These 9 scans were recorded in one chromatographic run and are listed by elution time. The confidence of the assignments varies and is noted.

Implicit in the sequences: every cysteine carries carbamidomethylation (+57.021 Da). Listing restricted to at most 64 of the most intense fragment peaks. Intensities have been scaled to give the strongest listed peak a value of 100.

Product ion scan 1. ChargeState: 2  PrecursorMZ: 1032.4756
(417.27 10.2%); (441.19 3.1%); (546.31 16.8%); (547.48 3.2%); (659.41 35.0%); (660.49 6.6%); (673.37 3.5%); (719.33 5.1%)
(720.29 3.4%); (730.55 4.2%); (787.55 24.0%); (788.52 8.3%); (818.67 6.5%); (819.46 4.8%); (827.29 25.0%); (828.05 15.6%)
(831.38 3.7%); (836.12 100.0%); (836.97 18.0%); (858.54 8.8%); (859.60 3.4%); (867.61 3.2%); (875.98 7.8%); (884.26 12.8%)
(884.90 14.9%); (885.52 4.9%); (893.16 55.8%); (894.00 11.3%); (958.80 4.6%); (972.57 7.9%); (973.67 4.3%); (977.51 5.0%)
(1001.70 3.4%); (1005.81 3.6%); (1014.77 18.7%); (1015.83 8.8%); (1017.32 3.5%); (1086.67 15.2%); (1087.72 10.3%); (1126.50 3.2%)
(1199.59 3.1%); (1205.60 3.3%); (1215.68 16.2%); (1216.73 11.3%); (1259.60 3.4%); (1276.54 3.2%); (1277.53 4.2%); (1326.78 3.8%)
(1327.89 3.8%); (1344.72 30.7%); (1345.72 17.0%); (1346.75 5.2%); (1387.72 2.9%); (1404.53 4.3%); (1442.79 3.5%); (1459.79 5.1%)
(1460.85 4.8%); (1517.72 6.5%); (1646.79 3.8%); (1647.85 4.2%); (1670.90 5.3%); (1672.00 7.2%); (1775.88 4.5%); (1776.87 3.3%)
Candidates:
#1 FMNPNDEENNAKLEELR via the M+1 peak	near certain, 99%
Interpreted peaks:
417.27  y_3+
546.31  y_4+
547.48  y_4+ M+1
659.41  y_5+
660.49  y_5+ M+1
719.33  b_6+
730.55  y_12++
787.55  y_6+ or y_13++
831.38  b_7-NH3+
836.12  y_14++
858.54  y_7+
859.60  y_7+ M+1
893.16  y_15++
972.57  y_8+
973.67  y_8+ M+1
977.51  b_8+
1086.67  y_9+
1087.72  y_9+ M+1
1205.60  b_10+
1215.68  y_10+
1216.73  y_10+ M+1
1259.60  b_11-NH3+
1276.54  b_11+
1326.78  y_11-H2O+
1327.89  y_11-H2O+ M+1
1344.72  y_11+
1345.72  y_11+ M+1
1387.72  b_12-NH3+
1404.53  b_12+
1442.79  y_12-NH3+
1459.79  y_12+
1460.85  y_12+ M+1
1517.72  b_13+
1646.79  b_14+
1647.85  b_14+ M+1
1670.90  y_14+
1775.88  b_15+
1776.87  b_15+ M+1

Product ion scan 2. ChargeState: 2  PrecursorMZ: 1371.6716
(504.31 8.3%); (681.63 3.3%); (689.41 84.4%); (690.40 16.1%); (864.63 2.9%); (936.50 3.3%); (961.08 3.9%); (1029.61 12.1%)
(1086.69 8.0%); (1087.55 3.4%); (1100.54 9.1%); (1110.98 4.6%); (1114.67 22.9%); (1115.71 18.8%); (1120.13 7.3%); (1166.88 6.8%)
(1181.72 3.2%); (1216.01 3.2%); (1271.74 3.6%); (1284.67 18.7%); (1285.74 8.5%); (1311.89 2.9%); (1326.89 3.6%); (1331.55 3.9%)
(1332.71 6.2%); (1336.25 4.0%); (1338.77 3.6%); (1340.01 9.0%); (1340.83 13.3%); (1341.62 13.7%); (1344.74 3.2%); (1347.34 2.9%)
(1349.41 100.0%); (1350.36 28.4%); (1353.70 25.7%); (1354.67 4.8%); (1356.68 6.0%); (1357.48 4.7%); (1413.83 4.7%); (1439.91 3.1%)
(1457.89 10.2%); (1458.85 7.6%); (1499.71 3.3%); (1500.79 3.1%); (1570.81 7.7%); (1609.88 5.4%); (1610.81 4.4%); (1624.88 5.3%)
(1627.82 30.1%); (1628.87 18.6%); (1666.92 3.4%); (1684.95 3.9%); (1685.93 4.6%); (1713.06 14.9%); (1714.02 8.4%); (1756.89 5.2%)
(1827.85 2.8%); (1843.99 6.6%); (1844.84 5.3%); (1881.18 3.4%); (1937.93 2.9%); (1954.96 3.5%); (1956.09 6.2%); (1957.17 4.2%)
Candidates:
#1 SIFRPPTVSEGAGGTPSAPAGDANTPMR via the M+1 peak	very likely, 90%
Interpreted peaks:
504.31  y_4+ or b_4+
689.41  y_6+
690.40  y_6+ M+1
1029.61  y_10+
1086.69  a_10+
1100.54  y_11+
1114.67  b_10+
1115.71  b_10+ M+1
1271.74  a_13+
1284.67  y_13+
1285.74  y_13+ M+1
1338.77  b_14-H2O+
1356.68  b_14+
1357.48  b_14+ M+1
1439.91  b_15-H2O+
1457.89  b_15+
1458.85  b_15+ M+1
1499.71  y_16+
1500.79  y_16+ M+1
1570.81  y_17+
1609.88  y_18-H2O+
1624.88  b_17-NH3+
1627.82  y_18+
1628.87  y_18+ M+1
1684.95  a_18+
1713.06  b_18+
1714.02  b_18+ M+1
1756.89  y_19+
1843.99  y_20+
1844.84  y_20+ M+1
1937.93  b_21+

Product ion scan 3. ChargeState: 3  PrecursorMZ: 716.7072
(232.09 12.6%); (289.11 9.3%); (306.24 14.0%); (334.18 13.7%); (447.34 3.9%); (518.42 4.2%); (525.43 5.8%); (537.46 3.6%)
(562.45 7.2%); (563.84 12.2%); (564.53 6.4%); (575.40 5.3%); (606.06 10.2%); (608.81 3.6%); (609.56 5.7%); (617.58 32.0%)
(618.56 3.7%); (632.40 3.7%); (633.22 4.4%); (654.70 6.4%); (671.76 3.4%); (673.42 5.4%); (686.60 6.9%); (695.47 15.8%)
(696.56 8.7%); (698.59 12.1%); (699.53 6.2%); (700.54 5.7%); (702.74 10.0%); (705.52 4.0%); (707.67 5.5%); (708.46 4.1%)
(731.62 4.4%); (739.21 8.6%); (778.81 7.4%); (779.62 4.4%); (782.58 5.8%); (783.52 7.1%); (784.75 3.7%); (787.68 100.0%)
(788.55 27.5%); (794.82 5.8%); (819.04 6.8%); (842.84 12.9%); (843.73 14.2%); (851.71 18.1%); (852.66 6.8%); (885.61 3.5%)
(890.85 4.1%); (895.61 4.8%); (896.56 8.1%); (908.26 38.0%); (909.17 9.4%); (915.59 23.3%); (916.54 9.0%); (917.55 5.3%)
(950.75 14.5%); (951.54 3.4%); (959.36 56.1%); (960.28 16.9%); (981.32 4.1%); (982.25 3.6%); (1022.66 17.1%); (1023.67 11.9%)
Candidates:
#1 WFIQPGRHPNPSGLTLN(deam)GR	very likely, 95%
Interpreted peaks:
232.09  y_2+
306.24  a_2+
334.18  b_2+
447.34  b_3+
563.84  y_11++ or b_15+++
575.40  b_4+
606.06  y_17+++
617.58  b_10++
632.40  y_12++
731.62  y_7+
739.21  y_14++
787.68  y_15++
851.71  y_16++
885.61  b_7+
908.26  y_17++
915.59  y_9+
916.54  y_9+ M+1
959.36  b_17++
1022.66  b_8+
1023.67  b_8+ M+1

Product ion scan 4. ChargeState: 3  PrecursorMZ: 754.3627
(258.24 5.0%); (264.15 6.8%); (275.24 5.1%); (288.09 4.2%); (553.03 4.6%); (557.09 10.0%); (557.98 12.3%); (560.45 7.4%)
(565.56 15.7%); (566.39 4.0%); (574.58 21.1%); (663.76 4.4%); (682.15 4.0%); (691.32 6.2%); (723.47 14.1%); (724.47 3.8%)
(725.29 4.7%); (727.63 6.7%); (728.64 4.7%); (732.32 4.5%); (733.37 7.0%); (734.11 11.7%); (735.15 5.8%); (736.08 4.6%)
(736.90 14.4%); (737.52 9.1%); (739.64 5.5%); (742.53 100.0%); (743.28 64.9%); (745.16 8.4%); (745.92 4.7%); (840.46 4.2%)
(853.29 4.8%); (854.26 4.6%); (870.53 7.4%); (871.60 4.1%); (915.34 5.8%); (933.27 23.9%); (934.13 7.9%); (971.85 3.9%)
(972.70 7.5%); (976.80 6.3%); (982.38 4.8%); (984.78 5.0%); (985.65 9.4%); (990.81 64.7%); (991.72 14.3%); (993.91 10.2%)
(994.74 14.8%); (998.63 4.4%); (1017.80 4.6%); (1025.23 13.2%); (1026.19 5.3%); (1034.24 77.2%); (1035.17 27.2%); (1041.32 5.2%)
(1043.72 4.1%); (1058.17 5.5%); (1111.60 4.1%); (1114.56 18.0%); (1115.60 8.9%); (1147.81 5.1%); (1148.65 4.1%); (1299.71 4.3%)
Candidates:
#1 GHSN(deam)GRVPGVNAPFFGEFDQK	likely, 75%
#2 GHSNGRVPGVN(deam)APFFGEFDQK	long shot, 10%
Too few site-determining ions to place the modification firmly.
Interpreted peaks for the first candidate:
258.24  y_2-NH3+
264.15  b_3-H2O+
275.24  y_2+
557.98  y_9++
565.56  b_12-H2O++
574.58  b_12++
723.47  y_6+
724.47  y_6+ M+1
870.53  y_7+
871.60  y_7+ M+1
933.27  y_17++
990.81  y_18++
993.91  b_19++
1025.23  y_19-H2O++
1034.24  y_19++
1058.17  b_20++
1114.56  y_9+
1115.60  y_9+ M+1
1147.81  b_12+
1148.65  b_12+ M+1
1299.71  y_11+

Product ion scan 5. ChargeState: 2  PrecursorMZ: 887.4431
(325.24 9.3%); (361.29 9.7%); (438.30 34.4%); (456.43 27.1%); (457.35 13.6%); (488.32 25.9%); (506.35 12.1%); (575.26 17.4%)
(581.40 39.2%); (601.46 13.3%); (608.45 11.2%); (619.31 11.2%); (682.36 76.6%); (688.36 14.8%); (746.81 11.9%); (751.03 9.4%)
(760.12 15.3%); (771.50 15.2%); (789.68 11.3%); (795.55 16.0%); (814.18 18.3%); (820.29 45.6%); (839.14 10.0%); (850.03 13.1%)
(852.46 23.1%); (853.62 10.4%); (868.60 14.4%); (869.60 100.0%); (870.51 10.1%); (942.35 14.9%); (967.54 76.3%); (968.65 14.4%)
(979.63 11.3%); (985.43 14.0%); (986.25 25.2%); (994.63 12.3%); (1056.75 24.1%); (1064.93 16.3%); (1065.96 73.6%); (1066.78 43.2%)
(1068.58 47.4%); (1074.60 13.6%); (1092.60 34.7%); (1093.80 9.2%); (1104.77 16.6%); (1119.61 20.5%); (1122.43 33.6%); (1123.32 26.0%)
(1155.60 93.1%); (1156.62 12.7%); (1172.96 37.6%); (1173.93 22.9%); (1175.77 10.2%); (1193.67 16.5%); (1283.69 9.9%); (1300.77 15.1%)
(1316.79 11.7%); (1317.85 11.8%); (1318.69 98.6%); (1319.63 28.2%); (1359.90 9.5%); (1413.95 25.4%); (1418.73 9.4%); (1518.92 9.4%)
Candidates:
#1 AAITVYSTN(deam)GITGYWR	near certain, 98%
Interpreted peaks:
361.29  y_2+
438.30  b_5-H2O+
456.43  b_5+
506.35  y_3-H2O+
581.40  y_4+
601.46  b_6-H2O+
619.31  b_6+
682.36  y_5+
688.36  b_7-H2O+
760.12  y_13++
795.55  y_6+
852.46  y_7+
853.62  y_7+ M+1
967.54  y_8+
968.65  y_8+ M+1
979.63  b_10+
1068.58  y_9+
1074.60  b_11-H2O+
1092.60  b_11+
1155.60  y_10+
1156.62  y_10+ M+1
1193.67  b_12+
1318.69  y_11+
1319.63  y_11+ M+1
1518.92  y_13+

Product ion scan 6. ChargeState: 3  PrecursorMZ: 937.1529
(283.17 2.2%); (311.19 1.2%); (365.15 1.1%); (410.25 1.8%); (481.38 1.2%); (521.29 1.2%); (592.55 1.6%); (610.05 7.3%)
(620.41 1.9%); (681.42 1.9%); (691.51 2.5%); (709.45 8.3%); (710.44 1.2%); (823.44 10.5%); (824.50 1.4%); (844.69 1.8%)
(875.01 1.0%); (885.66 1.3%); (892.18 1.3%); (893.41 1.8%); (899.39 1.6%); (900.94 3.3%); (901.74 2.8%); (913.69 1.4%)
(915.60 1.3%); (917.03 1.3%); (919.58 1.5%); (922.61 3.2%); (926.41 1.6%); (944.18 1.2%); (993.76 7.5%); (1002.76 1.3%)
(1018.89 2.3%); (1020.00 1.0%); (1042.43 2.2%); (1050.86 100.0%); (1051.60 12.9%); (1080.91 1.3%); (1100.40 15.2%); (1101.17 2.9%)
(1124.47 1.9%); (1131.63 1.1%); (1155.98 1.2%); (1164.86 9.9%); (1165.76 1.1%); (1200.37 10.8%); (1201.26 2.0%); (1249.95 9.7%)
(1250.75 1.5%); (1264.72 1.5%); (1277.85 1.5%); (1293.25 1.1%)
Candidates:
#1 YFVAEVPSDIRVEGPQVVPLQYM(ox)R via the M+1 peak	very likely, 95%
Interpreted peaks:
283.17  a_2+
691.51  b_6-H2O+
709.45  b_6+
710.44  b_6+ M+1
823.44  y_6+
824.50  y_6+ M+1
900.94  y_15++
922.61  y_7+
1050.86  y_18++
1100.40  y_19++
1164.86  y_20++
1200.37  y_21++
1249.95  y_22++

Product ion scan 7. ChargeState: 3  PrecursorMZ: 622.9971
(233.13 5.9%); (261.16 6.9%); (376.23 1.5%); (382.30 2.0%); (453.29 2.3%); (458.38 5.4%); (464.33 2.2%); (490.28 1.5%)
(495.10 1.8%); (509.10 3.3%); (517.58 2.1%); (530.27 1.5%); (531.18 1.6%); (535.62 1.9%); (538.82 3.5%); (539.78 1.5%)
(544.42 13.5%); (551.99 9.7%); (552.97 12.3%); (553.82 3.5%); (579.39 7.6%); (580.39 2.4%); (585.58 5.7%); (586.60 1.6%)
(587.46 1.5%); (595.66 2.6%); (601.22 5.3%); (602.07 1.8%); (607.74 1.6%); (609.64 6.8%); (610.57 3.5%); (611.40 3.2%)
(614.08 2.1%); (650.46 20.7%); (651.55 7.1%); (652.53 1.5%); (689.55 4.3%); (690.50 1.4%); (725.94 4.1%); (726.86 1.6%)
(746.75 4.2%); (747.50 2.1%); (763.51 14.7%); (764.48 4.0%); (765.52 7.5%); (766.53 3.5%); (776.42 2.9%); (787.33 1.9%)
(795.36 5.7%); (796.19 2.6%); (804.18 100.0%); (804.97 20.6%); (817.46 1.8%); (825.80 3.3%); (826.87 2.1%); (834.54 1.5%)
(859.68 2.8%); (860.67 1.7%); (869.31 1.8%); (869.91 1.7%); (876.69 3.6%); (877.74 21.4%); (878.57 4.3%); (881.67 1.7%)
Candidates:
#1 IFDNKFPGNALAN(deam)GLFK	near certain, 98%
Interpreted peaks:
261.16  b_2+
382.30  y_7++
464.33  y_4+
551.99  y_11++
552.97  b_10++
579.39  y_5+
580.39  y_5+ M+1
650.46  y_6+
651.55  y_6+ M+1
689.55  y_13++
747.50  b_6-H2O+
763.51  y_7+
764.48  y_7+ M+1
765.52  b_6+
766.53  b_6+ M+1
804.18  y_15++
834.54  y_8+
877.74  y_16++

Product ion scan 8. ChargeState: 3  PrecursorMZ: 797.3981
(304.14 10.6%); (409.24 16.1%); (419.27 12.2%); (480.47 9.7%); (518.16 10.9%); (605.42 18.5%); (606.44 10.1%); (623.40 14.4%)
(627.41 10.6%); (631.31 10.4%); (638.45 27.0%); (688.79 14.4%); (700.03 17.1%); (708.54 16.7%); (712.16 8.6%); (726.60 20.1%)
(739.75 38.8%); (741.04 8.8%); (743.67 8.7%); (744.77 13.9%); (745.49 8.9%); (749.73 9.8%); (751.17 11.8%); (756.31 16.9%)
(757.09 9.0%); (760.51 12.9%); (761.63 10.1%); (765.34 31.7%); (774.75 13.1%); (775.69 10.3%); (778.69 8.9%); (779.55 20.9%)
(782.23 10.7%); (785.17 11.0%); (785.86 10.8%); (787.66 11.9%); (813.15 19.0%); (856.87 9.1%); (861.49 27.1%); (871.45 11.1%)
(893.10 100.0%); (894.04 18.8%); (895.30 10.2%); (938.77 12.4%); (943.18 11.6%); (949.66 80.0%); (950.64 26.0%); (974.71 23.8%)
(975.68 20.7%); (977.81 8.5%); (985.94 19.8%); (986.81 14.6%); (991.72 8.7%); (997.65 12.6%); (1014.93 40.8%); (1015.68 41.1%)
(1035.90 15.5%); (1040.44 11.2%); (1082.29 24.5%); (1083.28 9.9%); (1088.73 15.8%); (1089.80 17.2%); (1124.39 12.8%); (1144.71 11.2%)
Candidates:
#1 GPHISAGYYNNAGLLTELVDER via the M+1 peak	very likely, 90%
Interpreted peaks:
304.14  y_2+
419.27  y_3+
518.16  y_4+
623.40  b_12++
631.31  y_5+
708.54  b_14++
760.51  y_6+
765.34  b_15++ or b_8-H2O+
861.49  y_7+
949.66  y_17++
974.71  y_8+
985.94  b_19++
1144.71  y_10+

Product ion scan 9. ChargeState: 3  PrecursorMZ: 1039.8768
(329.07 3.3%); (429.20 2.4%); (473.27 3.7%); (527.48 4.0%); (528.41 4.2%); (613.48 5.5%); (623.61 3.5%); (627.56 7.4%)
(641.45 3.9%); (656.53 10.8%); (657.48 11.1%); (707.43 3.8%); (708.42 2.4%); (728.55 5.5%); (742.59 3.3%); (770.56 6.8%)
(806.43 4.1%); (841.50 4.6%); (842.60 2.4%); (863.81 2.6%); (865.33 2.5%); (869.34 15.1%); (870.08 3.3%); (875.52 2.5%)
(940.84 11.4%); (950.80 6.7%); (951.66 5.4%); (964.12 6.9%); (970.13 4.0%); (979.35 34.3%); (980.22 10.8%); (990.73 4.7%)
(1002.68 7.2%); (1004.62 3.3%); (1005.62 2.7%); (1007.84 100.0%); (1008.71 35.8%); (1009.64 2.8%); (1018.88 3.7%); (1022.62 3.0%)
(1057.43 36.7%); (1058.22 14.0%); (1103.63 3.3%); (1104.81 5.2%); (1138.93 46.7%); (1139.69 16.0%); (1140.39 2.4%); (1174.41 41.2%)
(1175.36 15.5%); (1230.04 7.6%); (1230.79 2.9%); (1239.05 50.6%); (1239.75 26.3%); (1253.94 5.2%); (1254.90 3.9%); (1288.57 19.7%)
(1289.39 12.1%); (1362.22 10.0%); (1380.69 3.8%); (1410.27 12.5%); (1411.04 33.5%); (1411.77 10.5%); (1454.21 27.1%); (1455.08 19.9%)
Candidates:
#1 LPSPFVEAYVGGYPAISDALAGVADEPVRR via the M+1 peak	near certain, 99%
Interpreted peaks:
527.48  y_4+
627.56  y_12++
641.45  b_6+
656.53  y_5+
728.55  y_14++
770.56  b_7+
841.50  b_8+
869.34  y_17++
940.84  y_27+++
950.80  y_18++
979.35  y_19++
1004.62  b_9+
1007.84  y_20++
1057.43  y_21++
1103.63  b_10+
1138.93  y_22++
1174.41  y_23++
1239.05  y_24++
1288.57  y_25++
1380.69  b_13+
1410.27  y_27++
1454.21  y_28++

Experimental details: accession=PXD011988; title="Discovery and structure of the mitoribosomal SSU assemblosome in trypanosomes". Species: Trypanosoma brucei brucei TREU927. The sample: strain: TREU927; material: affinity-purified mitoribosomal small subunit assembly intermediate. Protein cleavage by trypsin. Measured on LTQ Orbitrap Elite. The fragment scans are low resolution (about ±0.5 m/z).